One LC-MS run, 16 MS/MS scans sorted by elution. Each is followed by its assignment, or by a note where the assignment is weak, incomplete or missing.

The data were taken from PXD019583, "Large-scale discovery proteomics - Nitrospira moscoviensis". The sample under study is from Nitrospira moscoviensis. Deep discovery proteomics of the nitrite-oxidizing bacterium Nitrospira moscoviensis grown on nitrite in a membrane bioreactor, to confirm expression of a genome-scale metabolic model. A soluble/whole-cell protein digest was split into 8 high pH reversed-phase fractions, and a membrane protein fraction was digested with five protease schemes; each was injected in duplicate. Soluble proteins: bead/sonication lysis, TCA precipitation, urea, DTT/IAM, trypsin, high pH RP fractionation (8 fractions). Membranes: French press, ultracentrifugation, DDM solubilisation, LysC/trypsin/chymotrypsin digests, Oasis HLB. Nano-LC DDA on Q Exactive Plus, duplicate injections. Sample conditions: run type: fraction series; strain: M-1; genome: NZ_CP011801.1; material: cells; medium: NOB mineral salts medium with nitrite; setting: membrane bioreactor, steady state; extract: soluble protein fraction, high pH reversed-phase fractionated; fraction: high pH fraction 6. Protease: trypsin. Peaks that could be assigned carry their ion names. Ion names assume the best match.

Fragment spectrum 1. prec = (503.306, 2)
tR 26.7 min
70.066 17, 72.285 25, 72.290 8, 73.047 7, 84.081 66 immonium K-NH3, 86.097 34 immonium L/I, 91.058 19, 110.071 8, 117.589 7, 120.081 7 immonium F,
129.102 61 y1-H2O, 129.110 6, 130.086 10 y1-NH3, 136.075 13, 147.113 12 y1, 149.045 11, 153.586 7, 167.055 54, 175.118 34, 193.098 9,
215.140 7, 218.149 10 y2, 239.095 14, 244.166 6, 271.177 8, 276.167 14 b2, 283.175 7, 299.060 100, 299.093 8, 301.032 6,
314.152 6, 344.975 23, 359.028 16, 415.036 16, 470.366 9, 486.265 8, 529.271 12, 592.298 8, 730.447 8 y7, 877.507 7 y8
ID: KFTGLQIAK (0.90)
Modified residues: none
Formula: C47H80N12O12
Monoisotopic mass: 1004.6019 Da
Source protein: Putative Cytochrome c biogenesis protein, ResB-like (NITMOv2_0705, A0A0K2G842)

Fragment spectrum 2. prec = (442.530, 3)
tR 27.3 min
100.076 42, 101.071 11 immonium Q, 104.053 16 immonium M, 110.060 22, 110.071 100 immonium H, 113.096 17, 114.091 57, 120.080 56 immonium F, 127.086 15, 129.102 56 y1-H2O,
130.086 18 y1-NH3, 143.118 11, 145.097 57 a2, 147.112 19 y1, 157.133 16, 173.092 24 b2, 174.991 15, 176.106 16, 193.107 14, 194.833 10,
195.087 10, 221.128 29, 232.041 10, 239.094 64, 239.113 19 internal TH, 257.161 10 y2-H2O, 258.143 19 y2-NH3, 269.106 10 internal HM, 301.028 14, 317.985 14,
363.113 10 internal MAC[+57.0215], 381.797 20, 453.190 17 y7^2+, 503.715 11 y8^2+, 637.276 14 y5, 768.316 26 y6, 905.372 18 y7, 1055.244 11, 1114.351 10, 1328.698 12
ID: ATFTHMAC[+57.0215]MQK (0.99)
Modified residues: carbamidomethylation on C8
Formula: C55H88N16O16S3
Monoisotopic mass: 1324.5726 Da
Source protein: Bifunctional chorismate mutase/prephenate dehydratase (pheA, A0A0K2G777)

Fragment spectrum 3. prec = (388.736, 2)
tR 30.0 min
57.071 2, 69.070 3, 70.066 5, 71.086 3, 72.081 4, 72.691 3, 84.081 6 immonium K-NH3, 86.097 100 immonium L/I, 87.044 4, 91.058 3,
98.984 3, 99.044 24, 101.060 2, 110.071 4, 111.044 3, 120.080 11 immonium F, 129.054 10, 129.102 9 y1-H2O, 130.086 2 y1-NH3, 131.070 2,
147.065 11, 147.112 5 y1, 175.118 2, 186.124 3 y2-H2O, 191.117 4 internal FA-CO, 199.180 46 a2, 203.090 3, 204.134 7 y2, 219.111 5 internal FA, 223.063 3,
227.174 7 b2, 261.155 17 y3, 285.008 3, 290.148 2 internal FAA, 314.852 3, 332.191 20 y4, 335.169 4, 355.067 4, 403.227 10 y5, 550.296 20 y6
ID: LIFAAGGK (0.90) or LIFAGAGK (0.10)
Different peptides fit this precursor.
Modified residues: none
Formula: C37H61N9O9
Monoisotopic mass: 775.4592 Da
Source protein: Uncharacterized protein (NITMOv2_3860, A0A0K2GHZ6)

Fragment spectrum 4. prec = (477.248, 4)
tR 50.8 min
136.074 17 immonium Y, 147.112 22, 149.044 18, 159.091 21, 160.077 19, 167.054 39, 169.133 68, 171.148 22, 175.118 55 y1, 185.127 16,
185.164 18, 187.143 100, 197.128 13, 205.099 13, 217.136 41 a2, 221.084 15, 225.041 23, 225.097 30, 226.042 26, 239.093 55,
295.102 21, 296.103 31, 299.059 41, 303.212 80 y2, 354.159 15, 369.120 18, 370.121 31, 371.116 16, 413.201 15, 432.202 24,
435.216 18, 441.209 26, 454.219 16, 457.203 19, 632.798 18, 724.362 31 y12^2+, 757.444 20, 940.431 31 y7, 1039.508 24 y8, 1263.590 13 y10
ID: IMTIAISHVEYETDKR (0.90)
Modified residues: none
Formula: C83H136N22O27S
Monoisotopic mass: 1904.9666 Da
Source protein: Elongation factor Tu (tufB, A0A0K2G9S8)

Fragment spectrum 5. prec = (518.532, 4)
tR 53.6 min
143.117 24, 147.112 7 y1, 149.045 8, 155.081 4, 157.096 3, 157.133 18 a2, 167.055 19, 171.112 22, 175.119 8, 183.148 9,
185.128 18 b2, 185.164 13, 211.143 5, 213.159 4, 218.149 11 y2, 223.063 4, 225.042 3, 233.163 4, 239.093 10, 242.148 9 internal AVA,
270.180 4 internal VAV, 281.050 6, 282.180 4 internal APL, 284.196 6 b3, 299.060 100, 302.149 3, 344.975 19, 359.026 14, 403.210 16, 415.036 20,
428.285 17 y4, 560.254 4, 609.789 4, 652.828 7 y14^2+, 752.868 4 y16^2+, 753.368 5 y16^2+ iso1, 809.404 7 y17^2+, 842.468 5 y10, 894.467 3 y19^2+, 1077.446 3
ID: IAVAVLAEHMGHGGSAAAPLAK (0.90)
Modified residues: none
Formula: C91H151N27O26S
Monoisotopic mass: 2070.1044 Da
Source protein: Penicillin-binding protein 2 (mrdA, A0A0K2G8K4)

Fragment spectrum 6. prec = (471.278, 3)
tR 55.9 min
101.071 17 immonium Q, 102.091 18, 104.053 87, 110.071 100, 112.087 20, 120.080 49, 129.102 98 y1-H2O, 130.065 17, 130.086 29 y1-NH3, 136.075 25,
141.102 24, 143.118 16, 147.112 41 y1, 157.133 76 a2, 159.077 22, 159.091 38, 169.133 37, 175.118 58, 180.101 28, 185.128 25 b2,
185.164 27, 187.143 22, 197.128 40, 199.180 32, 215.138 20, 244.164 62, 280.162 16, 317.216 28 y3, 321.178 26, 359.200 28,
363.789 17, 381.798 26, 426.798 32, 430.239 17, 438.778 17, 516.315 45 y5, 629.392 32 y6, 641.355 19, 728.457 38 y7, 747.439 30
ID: AINGNTIVLAQGLK (0.90)
Modified residues: none
Formula: C62H110N18O19
Monoisotopic mass: 1410.8195 Da
Source protein: Plastocyanin-like domain-containing protein (NITMOv2_3660, A0A0K2GHG0)

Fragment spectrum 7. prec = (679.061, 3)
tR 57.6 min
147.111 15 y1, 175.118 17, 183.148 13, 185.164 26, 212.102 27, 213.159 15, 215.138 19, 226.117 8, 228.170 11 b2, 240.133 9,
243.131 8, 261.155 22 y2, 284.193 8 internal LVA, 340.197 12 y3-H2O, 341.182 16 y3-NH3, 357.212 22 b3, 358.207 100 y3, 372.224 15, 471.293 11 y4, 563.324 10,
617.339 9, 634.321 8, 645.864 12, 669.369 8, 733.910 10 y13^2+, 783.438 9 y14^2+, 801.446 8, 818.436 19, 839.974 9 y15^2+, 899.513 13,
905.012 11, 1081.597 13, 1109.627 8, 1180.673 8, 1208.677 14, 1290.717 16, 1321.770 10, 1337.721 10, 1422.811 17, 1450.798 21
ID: VKELVAQPIRDAIMIPNK (0.90)
Modified residues: none
Formula: C91H159N25O25S
Monoisotopic mass: 2034.1660 Da
Source protein: Polyribonucleotide nucleotidyltransferase (pnp, A0A0K2GJQ2)

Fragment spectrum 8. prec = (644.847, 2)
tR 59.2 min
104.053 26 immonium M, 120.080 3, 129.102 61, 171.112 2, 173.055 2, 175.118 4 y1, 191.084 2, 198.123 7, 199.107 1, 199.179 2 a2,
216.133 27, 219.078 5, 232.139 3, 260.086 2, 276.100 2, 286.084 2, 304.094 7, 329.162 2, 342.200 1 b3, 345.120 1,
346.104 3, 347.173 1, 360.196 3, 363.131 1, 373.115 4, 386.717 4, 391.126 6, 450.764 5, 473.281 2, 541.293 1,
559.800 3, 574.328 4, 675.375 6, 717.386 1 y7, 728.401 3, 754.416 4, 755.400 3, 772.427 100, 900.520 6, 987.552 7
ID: LIDMVVVTGGER (0.90)
Modified residues: none
Formula: C55H97N15O18S
Monoisotopic mass: 1287.6857 Da
Source protein: Putative Phosphatidylinositol alpha-mannosyltransferase (NITMOv2_3525, A0A0K2GH39)

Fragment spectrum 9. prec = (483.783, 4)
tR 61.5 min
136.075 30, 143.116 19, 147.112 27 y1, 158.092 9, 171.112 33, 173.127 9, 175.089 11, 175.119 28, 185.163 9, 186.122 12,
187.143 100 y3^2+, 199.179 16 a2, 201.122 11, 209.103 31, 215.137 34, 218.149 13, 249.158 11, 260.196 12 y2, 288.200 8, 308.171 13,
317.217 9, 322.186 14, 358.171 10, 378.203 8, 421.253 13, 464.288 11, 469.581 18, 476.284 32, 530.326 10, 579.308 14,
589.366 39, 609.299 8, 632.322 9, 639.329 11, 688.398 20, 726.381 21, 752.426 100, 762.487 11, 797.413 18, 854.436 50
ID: LIAHVIGKDPDTDLALLK (0.60)

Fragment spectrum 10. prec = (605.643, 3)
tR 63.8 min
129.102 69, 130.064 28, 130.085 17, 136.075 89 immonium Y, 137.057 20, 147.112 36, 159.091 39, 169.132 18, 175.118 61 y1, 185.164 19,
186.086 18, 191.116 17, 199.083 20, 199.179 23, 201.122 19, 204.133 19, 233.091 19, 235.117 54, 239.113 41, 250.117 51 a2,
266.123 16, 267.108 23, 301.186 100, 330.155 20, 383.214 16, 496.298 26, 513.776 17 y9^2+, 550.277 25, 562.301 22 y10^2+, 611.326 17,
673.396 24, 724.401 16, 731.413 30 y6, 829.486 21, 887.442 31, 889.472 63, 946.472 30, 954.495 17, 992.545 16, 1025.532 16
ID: NYVSLDPHSAPAQIFR (0.90)
Modified residues: none
Formula: C82H123N23O24
Monoisotopic mass: 1813.9111 Da
Source protein: Alpha-1,4-glucan:maltose-1-phosphate maltosyltransferase (glgE, A0A0K2GI06)

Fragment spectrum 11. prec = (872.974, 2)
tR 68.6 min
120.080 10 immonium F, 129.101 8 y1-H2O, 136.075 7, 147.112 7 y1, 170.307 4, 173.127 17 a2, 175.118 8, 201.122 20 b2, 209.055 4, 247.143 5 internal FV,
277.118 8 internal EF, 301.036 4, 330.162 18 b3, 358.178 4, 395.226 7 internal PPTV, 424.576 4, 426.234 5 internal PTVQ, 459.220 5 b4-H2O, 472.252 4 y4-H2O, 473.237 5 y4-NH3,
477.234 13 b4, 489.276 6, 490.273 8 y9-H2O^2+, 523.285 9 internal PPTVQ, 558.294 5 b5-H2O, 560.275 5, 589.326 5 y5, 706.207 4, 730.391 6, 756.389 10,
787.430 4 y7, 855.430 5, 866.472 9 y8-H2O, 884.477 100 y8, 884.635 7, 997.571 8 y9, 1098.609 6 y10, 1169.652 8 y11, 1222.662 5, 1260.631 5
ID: SLEFVATLPPTVQSQK (0.99)
Modified residues: none
Formula: C79H129N19O25
Monoisotopic mass: 1743.9407 Da
Source protein: Peptidase C14 caspase domain-containing protein (NITMOv2_3684, A0A0K2GGK9)

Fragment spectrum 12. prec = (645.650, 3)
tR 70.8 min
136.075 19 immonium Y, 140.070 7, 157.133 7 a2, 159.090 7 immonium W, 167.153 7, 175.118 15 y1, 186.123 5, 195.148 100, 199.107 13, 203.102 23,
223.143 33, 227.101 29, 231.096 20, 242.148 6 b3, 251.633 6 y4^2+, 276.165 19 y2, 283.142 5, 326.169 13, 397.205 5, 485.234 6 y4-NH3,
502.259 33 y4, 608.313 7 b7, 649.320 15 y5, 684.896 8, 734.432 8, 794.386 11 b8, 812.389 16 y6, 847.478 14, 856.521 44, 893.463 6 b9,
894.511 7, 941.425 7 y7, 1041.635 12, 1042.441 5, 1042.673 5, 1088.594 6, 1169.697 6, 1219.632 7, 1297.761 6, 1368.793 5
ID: ALGTHGAWVTEYFPETR (0.99)
Modified residues: none
Formula: C89H127N23O26
Monoisotopic mass: 1933.9323 Da
Source protein: DNA-binding protein Fis / transcriptional regulator, Fis family (NITMOv2_0458, A0A0K2G7P6)

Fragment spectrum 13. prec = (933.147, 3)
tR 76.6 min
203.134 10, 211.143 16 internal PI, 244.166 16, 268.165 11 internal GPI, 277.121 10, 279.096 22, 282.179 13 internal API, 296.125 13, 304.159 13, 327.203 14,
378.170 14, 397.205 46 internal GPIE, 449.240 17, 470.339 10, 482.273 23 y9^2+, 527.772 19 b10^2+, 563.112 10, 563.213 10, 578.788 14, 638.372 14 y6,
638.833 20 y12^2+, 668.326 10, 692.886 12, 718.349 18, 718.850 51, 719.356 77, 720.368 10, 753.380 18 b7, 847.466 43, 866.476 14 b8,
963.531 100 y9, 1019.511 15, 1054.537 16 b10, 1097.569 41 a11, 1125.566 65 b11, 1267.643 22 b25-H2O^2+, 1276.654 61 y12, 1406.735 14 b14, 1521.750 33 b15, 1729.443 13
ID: RGPIEEALMGAPIADPTDPVEVGHVAR (0.90)
Modified residues: none
Formula: C121H197N35O39S
Monoisotopic mass: 2796.4229 Da
Source protein: Putative NiFe hydrogenase large subunit (NITMOv2_1640, A0A088NAA0)

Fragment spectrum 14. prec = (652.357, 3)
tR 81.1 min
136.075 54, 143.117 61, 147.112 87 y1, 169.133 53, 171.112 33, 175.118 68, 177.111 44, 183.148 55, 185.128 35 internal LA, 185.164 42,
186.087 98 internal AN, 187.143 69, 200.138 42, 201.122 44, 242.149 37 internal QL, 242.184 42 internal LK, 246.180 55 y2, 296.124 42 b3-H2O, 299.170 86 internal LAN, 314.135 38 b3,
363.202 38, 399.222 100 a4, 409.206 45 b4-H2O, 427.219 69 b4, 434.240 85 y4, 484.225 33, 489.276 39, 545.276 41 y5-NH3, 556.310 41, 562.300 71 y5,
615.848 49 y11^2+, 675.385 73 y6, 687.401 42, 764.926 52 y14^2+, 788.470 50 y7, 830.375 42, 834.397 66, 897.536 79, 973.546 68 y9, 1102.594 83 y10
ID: [-17.0265]-QTTLANLKEGQLIQGMVK (0.99)
Modified residues: cyclisation to pyroglutamate on the N-terminus
Formula: C85H147N23O27S
Monoisotopic mass: 1954.0557 Da
Source protein: Small ribosomal subunit protein bS1 (rpsA, A0A0K2G782)

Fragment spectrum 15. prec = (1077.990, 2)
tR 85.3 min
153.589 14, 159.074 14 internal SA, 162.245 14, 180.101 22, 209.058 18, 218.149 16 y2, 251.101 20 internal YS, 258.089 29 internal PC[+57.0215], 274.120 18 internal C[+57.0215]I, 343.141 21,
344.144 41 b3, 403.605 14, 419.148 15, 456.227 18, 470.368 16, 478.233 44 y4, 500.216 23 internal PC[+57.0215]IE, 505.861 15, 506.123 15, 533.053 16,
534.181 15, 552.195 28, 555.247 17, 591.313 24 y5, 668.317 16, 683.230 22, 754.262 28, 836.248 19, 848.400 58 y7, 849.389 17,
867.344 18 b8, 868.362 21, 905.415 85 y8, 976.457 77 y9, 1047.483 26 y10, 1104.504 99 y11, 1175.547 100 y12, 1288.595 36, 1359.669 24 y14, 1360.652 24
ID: IDDYSAMAIAGAAGPC[+57.0215]IEMAK (0.99)
Modified residues: carbamidomethylation on C16
Formula: C91H147N23O31S3
Monoisotopic mass: 2153.9795 Da
Source protein: Proteasome subunit beta (prcB, A0A0K2GG69)

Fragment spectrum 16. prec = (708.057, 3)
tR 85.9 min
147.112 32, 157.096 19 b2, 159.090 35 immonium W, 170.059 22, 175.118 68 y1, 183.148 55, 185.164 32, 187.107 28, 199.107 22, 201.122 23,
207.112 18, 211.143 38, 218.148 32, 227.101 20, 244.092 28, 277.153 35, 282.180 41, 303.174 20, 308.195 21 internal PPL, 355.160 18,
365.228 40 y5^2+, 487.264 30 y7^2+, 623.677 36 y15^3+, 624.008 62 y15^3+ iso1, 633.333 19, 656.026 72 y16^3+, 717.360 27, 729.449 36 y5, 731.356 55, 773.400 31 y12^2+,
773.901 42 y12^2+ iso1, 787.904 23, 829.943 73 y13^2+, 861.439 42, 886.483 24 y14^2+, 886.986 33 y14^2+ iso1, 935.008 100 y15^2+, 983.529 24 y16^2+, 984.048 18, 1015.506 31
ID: GVPPLIESLKDEDWLVRR (0.90)
Modified residues: none
Formula: C96H156N26O28
Monoisotopic mass: 2121.1582 Da
Source protein: HEAT repeat domain-containing protein (NITMOv2_4496, A0A0K2GIV2)